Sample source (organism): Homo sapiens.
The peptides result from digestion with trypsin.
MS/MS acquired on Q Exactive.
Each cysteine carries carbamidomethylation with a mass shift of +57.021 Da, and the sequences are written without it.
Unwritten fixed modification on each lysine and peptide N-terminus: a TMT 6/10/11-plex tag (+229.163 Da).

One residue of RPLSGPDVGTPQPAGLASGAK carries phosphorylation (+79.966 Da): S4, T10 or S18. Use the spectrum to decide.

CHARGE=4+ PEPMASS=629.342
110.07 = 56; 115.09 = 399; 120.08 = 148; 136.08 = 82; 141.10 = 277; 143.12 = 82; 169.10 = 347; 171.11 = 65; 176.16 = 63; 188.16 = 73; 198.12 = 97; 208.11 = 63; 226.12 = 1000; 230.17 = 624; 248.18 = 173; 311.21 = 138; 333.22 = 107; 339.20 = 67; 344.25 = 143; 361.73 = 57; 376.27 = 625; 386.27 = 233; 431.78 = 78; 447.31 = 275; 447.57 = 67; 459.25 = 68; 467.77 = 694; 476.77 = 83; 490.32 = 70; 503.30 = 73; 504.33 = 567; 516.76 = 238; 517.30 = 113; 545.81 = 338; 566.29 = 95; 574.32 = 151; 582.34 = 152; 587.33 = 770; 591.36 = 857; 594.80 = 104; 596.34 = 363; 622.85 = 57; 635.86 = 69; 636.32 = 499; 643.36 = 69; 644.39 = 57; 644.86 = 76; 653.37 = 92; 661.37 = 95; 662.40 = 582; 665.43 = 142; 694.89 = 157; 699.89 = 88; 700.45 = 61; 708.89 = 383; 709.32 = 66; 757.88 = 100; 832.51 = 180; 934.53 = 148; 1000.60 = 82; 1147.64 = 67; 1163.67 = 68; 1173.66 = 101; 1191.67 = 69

The modification must be on S4, not on T10, to fit b7^2 at 516.76, b8^2 at 566.29 and b9^2 at 594.80. The modification must be on S4, not on S18, to fit b7^2 at 516.76, y4 at 591.36 and y5 at 662.40. Site = S4; peptide = RPLS(ph)GPDVGTPQPAGLASGAK.

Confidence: 0.99
Fragment annotation:
- 141.10: PA-28 internal
- 143.12: GL-28 internal
- 169.10: PA internal
- 171.11: GL internal
- 198.12: PQ-28 internal
- 226.12: PQ internal
- 230.17: tag ion
- 333.22: b4-98^2
- 339.20: PAGL internal
- 361.73: b5-98^2
- 376.27: y1
- 386.27: b1
- 447.31: y2
- 467.77: b7-98^2
- 504.33: y3
- 516.76: b7^2
- 517.30: b8-98^2
- 545.81: b9-98^2
- 566.29: b8^2
- 591.36: y4
- 594.80: b9^2
- 596.34: b10-98^2
- 636.32: b10-18^2
- 644.39: y5-18
- 644.86: b11-98^2
- 662.40: y5
- 665.43: b4-98
- 708.89: b12-98^2
- 757.88: b12^2
- 832.51: y7
- 934.53: b7-98
- 1000.60: y9
- 1191.67: b10-98